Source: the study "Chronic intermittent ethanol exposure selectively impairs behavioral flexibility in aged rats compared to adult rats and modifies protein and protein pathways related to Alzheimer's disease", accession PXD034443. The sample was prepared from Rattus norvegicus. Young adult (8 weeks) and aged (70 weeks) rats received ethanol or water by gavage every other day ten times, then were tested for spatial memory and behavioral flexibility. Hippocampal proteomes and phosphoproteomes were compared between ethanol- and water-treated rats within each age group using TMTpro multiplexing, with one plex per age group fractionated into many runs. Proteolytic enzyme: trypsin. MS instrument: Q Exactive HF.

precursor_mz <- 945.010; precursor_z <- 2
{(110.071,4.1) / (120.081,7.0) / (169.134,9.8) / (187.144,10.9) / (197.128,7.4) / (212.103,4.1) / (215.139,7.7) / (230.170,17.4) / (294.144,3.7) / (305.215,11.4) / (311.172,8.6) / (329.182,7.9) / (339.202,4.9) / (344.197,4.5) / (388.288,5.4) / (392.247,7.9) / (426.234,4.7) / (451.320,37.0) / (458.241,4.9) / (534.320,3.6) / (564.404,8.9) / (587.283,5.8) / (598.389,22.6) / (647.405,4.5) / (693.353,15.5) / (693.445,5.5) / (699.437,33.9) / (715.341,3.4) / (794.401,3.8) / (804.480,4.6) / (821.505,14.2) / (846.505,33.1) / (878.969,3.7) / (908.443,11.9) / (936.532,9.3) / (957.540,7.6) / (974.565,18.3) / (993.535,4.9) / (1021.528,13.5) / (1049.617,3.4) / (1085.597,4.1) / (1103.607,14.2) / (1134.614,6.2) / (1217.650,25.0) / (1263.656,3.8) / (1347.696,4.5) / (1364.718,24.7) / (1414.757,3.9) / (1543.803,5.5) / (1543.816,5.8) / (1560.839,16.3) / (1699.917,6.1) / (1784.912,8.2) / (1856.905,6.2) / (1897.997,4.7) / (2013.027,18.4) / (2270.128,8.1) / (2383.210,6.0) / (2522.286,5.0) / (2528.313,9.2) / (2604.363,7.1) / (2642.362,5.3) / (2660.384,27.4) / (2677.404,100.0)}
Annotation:
y(1) 451.320
y(2) 598.389
y(3) 699.437
y(4) 846.505
y(5) 974.565
y(6) 1103.607
y(7) 1217.650
y(8) 1364.718
y(10) 1560.839
b(2) 215.139
b(3) 329.182
b(4) 426.234
y(5)-NH3 957.540
y(6)-H2O 1085.597
y(8)-NH3 1347.696
y(10)-NH3 1543.816
b(2)-H2O 197.128
b(3)-H2O 311.172
a(2) 187.144
internal-NP 212.103
internal-PVF 344.197
internal-NPVF 458.241
internal-PVFNE 587.283
internal-PVFNEQ 715.341
F immonium 120.081
intact tag 305.215
Potential peptides: {"TLNPVFNEQFTFK(+304.21)": "99%"}
Formula: C83[13C]7H134N18[15N]2O24
Calculated monoisotopic mass: 1888.0055 Da
Matched intensity: 46%
Backbone bonds with an ion: 11 of 12
Precursor neutral mass: 1888.005 Da
Order not shown by the fragments: T1-L2